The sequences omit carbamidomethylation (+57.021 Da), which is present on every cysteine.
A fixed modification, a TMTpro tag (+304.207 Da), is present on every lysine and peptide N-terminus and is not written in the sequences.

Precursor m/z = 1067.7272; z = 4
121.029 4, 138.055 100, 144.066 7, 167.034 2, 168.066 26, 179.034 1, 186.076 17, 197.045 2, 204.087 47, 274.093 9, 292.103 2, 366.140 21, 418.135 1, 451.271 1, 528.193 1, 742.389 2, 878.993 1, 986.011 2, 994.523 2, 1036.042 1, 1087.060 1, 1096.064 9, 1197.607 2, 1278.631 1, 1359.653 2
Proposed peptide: not identified
Measured neutral mass: 4266.880 Da

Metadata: The sample material stems from Homo sapiens. Protein cleavage by trypsin. Run on Orbitrap Ascend, fragmented with HCD.